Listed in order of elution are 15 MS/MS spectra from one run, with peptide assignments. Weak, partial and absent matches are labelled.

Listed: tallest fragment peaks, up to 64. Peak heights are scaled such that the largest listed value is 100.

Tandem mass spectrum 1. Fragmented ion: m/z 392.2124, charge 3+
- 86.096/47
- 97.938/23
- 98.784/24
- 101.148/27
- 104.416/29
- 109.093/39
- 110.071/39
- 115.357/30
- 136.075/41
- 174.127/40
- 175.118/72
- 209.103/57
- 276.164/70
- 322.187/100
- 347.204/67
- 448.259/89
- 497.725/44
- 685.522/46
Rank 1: LAHIYETATR (high, 85%)
Calculated mass: 1173.6142 Da
Explained intensity: 66%
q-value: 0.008
Fragment matches:
mz,ion
86.096,imm L/I
110.071,imm H
136.075,imm Y
175.118,y1
209.103,internal AH
276.164,y2
322.187,b3
347.204,y3
448.259,y4

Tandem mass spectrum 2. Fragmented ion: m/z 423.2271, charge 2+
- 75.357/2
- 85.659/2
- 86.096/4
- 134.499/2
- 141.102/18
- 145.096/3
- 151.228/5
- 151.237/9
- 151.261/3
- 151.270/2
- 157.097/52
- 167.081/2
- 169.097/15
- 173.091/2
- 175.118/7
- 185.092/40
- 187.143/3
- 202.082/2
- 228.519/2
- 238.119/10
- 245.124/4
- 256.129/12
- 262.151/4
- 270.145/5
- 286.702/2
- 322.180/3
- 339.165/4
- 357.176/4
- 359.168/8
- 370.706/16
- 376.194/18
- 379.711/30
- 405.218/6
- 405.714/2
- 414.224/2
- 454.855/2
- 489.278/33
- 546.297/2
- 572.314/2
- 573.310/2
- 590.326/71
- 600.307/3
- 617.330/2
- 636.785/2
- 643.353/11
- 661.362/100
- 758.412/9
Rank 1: SPATGEKR (very low, 35%)
Fragment matches:
mz,ion
141.102,internal PA-28
145.096,internal AT-28
157.097,a2
167.081,b2-18
169.097,internal PA
173.091,internal AT
175.118,y1
185.092,b2
238.119,b3-18
256.129,b3
270.145,internal PAT
322.180,y6-18(2+)
339.165,b4-18
357.176,b4
370.706,y7-18(2+)
379.711,y7(2+)
414.224,prec-18(2+)
489.278,y4
572.314,y5-18
590.326,y5
643.353,y6-18
661.362,y6
758.412,y7

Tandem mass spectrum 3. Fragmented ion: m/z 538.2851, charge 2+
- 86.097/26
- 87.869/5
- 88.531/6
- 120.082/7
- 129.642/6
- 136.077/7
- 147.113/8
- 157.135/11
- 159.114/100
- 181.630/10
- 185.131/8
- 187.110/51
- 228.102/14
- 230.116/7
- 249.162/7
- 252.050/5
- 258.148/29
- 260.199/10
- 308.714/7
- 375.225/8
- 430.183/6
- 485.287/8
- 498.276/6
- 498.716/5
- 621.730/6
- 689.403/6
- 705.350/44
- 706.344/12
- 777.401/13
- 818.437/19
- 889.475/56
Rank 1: VSAVNESEIK (high, 90%)
Calculated mass: 1074.5557 Da
Explained intensity: 59%
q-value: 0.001
Fragment matches:
mz,ion
86.097,imm L/I
147.113,y1
159.114,a2
187.110,b2
258.148,b3
260.199,y2
818.437,y7
889.475,y8

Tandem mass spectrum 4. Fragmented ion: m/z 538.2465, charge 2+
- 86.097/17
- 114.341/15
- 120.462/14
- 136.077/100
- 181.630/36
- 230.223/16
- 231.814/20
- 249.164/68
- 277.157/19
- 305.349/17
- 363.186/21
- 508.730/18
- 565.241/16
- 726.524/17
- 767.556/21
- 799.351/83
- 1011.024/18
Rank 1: YLAYSDGMR (high, 90%)
Calculated mass: 1074.4804 Da
Explained intensity: 63%
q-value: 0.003
Fragment matches:
mz,ion
86.097,imm L/I
136.077,imm Y
249.164,a2
277.157,b2
363.186,y3
565.241,y5
799.351,y7

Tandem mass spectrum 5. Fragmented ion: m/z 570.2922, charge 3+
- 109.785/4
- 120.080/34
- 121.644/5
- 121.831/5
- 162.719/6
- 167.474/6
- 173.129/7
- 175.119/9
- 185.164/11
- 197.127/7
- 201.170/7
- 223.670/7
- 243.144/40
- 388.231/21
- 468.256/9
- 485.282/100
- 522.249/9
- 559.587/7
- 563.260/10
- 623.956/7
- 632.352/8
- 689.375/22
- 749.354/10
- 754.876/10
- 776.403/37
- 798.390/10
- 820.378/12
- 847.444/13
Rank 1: LGTGRFMAASPNVMTR (moderate, 80%)
Fragment matches:
mz,ion
120.080,imm F
175.119,y1
243.144,b5(2+)
468.256,b5-17
485.282,b5
632.352,b6
798.390,y15(2+)

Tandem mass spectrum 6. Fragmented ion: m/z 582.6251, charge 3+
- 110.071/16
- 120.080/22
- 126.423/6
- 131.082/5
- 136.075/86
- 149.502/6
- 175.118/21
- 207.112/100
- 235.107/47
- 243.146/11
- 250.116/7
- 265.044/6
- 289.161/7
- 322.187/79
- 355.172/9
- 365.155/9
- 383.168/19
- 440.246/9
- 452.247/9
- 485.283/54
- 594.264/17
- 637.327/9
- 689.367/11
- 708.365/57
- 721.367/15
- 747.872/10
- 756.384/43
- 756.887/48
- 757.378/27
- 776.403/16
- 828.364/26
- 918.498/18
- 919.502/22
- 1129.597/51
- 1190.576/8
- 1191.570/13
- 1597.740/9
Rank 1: AYASSHPNPIASIDFR (high, 90%)
Calculated mass: 1744.8533 Da
Explained intensity: 70%
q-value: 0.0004
Organism: Arabidopsis thaliana
Fragment matches:
mz,ion
110.071,imm H
120.080,imm F
136.075,imm Y
175.118,y1
207.112,a2
235.107,b2
322.187,y2
383.168,internal ASSH
637.327,y5
708.365,y6
747.872,y14-17(2+)
756.384,y14(2+)
756.887,y14(2+)+i
828.364,b8
918.498,y8
1129.597,y10

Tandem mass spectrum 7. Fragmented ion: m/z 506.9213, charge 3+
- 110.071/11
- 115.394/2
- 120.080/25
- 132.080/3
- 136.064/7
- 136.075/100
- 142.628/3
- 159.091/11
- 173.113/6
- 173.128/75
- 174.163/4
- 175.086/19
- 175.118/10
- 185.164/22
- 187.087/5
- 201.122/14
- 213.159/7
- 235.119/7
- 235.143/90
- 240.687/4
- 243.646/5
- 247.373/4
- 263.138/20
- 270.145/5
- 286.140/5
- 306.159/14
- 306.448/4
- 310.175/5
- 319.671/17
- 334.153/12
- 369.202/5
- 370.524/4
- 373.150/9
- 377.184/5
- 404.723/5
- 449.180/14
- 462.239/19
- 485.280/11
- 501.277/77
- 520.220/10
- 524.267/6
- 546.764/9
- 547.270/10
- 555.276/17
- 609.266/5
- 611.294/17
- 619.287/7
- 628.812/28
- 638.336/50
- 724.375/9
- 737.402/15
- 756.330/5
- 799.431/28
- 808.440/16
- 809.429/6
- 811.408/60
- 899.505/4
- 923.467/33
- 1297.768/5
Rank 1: YVFWDAVHPTQR (very high, 99%)
Calculated mass: 1517.7415 Da
Explained intensity: 63%
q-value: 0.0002
Fragment matches:
mz,ion
110.071,imm H
120.080,imm F
136.075,imm Y
159.091,imm W
175.118,y1
235.119,internal HP
235.143,a2
263.138,b2
286.140,internal DAV
306.159,internal FW-28
319.671,y5(2+)
334.153,internal FW
369.202,y6(2+)
373.150,internal WDA
404.723,y7(2+)
449.180,internal FWD
462.239,y8(2+)
501.277,y4
520.220,internal FWDA
546.764,y9-17(2+)
547.270,y9-17(2+)+i
555.276,y9(2+)
628.812,y10(2+)
638.336,y5
737.402,y6
808.440,y7
923.467,y8

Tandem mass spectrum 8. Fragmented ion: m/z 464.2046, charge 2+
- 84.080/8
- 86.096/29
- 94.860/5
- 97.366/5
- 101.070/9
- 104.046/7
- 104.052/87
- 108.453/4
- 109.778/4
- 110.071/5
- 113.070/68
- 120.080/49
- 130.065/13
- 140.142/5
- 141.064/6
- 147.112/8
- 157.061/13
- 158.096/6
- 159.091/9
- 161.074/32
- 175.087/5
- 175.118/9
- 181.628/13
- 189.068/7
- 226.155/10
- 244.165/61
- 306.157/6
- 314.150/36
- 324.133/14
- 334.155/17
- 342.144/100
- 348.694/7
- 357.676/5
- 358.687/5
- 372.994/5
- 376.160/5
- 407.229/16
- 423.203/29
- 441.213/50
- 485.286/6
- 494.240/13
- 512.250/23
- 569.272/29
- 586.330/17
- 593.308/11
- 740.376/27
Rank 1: unidentified

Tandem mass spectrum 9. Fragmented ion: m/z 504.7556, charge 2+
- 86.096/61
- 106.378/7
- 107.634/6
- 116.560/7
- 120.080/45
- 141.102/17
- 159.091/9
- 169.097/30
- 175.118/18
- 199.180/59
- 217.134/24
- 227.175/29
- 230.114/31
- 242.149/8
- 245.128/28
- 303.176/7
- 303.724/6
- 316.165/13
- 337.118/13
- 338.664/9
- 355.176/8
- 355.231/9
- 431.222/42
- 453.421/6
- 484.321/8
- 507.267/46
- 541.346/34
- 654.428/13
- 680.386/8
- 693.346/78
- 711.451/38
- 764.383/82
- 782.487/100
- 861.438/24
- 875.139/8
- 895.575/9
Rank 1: no peptide assigned

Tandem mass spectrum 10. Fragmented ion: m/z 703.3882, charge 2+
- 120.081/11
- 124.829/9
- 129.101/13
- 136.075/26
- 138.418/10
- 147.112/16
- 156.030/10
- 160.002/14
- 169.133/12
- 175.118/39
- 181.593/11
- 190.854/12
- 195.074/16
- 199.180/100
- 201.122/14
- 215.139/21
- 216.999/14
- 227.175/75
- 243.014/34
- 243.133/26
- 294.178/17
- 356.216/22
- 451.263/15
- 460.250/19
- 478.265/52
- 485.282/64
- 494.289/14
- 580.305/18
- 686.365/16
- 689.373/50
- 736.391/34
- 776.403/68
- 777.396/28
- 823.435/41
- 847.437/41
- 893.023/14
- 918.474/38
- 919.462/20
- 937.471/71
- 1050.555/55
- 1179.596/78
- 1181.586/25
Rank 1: ILELNSGVEYLR (very high, 99%)
Calculated mass: 1404.7613 Da
Explained intensity: 50%
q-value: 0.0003
Fragment matches:
mz,ion
136.075,imm Y
175.118,y1
199.180,a2
215.139,internal LE-28
227.175,b2
243.133,internal LE
356.216,b3
451.263,y3
580.305,y4
736.391,y6
823.435,y7
919.462,y8-18
937.471,y8
1050.555,y9
1179.596,y10

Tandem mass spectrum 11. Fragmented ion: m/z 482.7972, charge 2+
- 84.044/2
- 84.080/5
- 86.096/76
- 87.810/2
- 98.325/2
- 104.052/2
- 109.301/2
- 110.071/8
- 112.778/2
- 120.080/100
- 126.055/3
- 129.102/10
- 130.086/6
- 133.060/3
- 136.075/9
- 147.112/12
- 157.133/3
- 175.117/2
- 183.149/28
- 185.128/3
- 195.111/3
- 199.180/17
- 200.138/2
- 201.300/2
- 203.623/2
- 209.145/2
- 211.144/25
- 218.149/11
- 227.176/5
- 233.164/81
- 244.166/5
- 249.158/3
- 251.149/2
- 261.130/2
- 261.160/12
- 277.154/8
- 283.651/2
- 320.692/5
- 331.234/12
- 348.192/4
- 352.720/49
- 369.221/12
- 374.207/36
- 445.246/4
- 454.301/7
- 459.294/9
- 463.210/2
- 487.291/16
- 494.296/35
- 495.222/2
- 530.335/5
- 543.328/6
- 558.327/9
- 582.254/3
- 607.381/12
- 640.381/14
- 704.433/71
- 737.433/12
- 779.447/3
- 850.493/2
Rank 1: FLPIYLAK (high, 95%)
Calculated mass: 963.5793 Da
Explained intensity: 81%
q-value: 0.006
Fragment matches:
mz,ion
84.080,imm K-17
86.096,imm L/I
120.080,imm F
129.102,y1-18
130.086,y1-17
136.075,imm Y
147.112,y1
157.133,internal LA-28
183.149,internal LP-28
185.128,internal LA
200.138,y2-18
211.144,internal LP
218.149,y2
233.164,a2
249.158,internal IY-28
261.160,b2
277.154,internal IY
331.234,y3
348.192,internal YLA
352.720,y6(2+)
374.207,internal PIY
487.291,internal LPIY
494.296,y4
558.327,internal PIYLA
607.381,y5
704.433,y6

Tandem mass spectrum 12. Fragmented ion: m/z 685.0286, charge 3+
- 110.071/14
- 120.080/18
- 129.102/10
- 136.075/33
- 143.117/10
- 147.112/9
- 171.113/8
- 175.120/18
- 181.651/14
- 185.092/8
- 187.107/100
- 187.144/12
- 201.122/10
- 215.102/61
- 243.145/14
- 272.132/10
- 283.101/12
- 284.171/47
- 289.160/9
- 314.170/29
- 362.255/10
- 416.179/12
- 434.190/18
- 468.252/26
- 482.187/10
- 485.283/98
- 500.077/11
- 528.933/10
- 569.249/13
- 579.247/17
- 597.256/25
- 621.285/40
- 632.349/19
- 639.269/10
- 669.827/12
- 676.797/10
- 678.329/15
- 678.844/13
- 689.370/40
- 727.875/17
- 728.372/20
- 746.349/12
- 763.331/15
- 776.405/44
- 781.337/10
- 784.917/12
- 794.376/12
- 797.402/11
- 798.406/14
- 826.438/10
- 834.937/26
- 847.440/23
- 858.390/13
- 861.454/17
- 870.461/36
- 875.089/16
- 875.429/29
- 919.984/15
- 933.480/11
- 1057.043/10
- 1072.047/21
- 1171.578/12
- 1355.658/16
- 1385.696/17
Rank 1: DVVATIVYEIRPNPSDHK (high, 90%)
Calculated mass: 2052.0640 Da
Explained intensity: 37%
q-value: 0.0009
Fragment matches:
mz,ion
110.071,imm H
129.102,y1-18
136.075,imm Y
147.112,y1
187.107,a2
215.102,b2
284.171,y2
314.170,b3
669.827,y11-17(2+)
727.875,y12(2+)
728.372,y12(2+)+i
794.376,y7
834.937,y14(2+)
861.454,y15-18(2+)
870.461,y15(2+)
919.984,y16(2+)
1355.658,y11

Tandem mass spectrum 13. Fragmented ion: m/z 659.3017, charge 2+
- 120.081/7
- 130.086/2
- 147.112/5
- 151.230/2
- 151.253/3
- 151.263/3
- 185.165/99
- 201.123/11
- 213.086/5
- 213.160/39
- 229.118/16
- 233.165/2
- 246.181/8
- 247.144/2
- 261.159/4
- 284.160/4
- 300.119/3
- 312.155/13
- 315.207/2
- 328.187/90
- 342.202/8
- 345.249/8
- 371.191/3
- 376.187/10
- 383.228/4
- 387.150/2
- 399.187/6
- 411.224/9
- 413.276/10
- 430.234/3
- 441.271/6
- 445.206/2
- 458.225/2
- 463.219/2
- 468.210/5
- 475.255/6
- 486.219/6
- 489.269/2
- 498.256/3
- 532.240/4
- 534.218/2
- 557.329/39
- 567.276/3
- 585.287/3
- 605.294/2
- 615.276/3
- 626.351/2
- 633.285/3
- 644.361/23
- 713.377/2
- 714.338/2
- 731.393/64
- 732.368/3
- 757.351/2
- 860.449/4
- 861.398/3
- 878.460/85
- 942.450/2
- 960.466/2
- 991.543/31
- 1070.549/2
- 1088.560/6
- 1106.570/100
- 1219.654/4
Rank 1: MAMGAVFSDFGGK (low, 50%)
Fragment matches:
mz,ion
120.081,imm F
130.086,y1-17
147.112,y1
261.159,y3
757.351,y7
Probable second peptide in the scan: VIDLFSSPDVVK [z=2] - b2 213.160, y2 246.181, b3 328.187, y3 345.249, b4 441.271, y5 557.329, y6 644.361, y7 731.393, y8 878.460, y9 991.543, y10 1106.570, y11 1219.654

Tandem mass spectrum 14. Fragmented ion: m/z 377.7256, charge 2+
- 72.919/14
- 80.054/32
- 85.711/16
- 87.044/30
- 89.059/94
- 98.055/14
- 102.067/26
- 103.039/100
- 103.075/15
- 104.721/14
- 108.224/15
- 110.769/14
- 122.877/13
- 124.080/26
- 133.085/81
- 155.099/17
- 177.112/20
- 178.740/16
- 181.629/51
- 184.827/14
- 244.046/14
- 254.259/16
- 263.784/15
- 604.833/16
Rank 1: not identified

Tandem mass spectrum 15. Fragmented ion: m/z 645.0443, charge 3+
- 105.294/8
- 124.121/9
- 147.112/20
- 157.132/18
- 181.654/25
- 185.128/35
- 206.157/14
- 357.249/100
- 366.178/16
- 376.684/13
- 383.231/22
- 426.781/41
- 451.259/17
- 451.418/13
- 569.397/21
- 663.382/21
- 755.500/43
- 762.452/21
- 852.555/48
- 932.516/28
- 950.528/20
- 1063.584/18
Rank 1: LALIDHVTSMPSVVIPIK (very high, 99%)
Calculated mass: 1932.1118 Da
Explained intensity: 80%
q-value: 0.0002
Fragment matches:
mz,ion
147.112,y1
157.132,a2
185.128,b2
357.249,y3
366.178,internal IDH
383.231,internal PSVV
426.781,y8(2+)
569.397,y5
663.382,b6
755.500,y7
762.452,b7
852.555,y8
932.516,b9-18
950.528,b9

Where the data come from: The sample derives from Arabidopsis thaliana. The sample: material: seedlings; time: 1 week old; genotype: wild type; treatment: GFP-Trap pull-down; extract: GFP-Trap immunoprecipitate, on-bead digest. Protease for the digest: trypsin. Instrument used: Orbitrap Eclipse. Fragmentation used: HCD.